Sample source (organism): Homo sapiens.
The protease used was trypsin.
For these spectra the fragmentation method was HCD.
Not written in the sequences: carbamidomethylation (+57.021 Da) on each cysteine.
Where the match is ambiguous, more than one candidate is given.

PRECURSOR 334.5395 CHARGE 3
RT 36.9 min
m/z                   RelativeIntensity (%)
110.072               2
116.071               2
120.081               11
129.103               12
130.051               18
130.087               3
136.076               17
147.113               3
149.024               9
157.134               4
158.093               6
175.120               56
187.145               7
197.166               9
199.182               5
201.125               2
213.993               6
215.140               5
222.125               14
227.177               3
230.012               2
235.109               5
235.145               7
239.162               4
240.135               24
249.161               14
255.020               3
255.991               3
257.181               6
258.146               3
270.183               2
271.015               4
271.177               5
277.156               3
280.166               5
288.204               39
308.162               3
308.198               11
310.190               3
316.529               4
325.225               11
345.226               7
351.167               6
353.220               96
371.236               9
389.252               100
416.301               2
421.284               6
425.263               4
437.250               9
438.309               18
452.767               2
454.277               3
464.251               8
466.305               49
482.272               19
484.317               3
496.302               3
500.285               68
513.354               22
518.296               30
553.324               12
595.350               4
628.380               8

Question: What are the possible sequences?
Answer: EKLLETLR (prob. 0.99)

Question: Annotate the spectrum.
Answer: 158.09 y1-NH3, 175.12 y1, 187.15 internal TL-CO, 199.18 internal LL-CO, 215.14 internal TL, 227.18 internal LL, 240.14 b2-H2O, 258.15 b2, 271.18 y2-NH3, 288.20 y2, 353.22 b3-H2O, 389.25 y3, 466.31 b4-H2O, 484.32 b4, 500.29 y4-H2O, 518.30 y4, 595.35 b5-H2O

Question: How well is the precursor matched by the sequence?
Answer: The theoretical m/z is 334.5378, which gives an error of +5.0 ppm.